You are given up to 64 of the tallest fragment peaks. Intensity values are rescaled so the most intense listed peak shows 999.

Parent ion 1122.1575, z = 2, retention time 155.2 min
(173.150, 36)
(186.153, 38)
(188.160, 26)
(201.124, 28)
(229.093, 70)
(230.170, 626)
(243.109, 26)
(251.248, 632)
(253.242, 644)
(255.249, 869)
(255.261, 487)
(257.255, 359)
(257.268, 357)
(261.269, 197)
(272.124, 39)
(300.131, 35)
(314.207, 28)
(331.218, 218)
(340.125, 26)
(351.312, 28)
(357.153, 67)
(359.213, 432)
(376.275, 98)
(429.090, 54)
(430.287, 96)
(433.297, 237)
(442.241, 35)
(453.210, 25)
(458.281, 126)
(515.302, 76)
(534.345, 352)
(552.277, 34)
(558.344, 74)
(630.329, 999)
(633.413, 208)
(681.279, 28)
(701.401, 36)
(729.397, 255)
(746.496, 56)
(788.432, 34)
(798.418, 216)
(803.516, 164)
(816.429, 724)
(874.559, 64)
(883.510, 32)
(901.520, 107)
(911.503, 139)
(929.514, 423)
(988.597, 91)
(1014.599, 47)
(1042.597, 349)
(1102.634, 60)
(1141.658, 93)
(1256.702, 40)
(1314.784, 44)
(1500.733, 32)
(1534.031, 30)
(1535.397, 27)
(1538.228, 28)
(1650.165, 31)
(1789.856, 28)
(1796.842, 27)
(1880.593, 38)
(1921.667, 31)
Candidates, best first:
1. (+229.16)-EVGDVSILVNNAGIVTGK(+229.16) (99%)
Modifications: a TMT 6/10/11-plex tag on the N-terminus and a TMT 6/10/11-plex tag on K18
Formula: C93[13C]8H173N23[15N]2O31
Intensity explained: 61%
Taxon: Cyprinodon variegatus
Matched peaks: 201.124 int(SI), 229.093 int(NN), 230.170 tag ion, 243.109 int(NAG), 272.124 int(VGD), 300.131 int(NNA), 314.207 int(SIL), 331.218 a1+, 357.153 int(NNAG), 359.213 b1+, 376.275 y1+, 430.287 a2+, 433.297 y2+, 458.281 b2+, 515.302 b3+, 534.345 y3+, 630.329 b4+, 633.413 y4+, 701.401 a5+, 729.397 b5+, 746.496 y5+, 788.432 a6+, 798.418 b6-H2O+, 803.516 y6+, 816.429 b6+, 874.559 y7+, 901.520 a7+, 911.503 b7-H2O+, 929.514 b7+, 988.597 y8+, 1014.599 a8+, 1042.597 b8+, 1102.634 y9+, 1141.658 b9+, 1314.784 y11+

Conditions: Organism: Cyprinodon variegatus. The sample: run type: fraction series; material: liver; sex: male; TMT mix: 5 ethinyl estradiol 100 ng/L pools and 5 solvent control (DMSO) pools; time: 7 days exposure. Peptides were generated by digestion with trypsin. MS used: LTQ Orbitrap Elite.